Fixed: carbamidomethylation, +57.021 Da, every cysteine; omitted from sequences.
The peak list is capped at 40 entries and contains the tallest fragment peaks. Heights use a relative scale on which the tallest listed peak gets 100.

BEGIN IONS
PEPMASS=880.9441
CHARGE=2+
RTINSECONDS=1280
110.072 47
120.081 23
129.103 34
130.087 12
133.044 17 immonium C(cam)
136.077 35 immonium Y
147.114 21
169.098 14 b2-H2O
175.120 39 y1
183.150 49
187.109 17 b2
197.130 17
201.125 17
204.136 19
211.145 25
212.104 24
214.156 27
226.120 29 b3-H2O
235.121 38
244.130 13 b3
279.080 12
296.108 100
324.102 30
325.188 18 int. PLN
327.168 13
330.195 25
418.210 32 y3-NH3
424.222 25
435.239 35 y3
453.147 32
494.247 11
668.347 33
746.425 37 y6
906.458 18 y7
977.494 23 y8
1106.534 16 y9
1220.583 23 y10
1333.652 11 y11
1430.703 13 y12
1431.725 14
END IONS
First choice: VSGSPLNEACPTLPYR, 99%
Elemental formula: C76H121N21O25S
Error: +9.8 ppm
Explained intensity: 37%
Protein: Alpha-aminoadipic semialdehyde synthase (CLF_107394, G7YGQ7)
Location: 350-365

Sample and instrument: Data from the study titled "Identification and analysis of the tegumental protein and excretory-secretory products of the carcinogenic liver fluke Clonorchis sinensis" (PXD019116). Species listed for the study: Rattus norvegicus and Clonorchis sinensis. Sample details: time: adult stage. The digesting enzyme was trypsin. Spectra from LTQ Orbitrap Elite.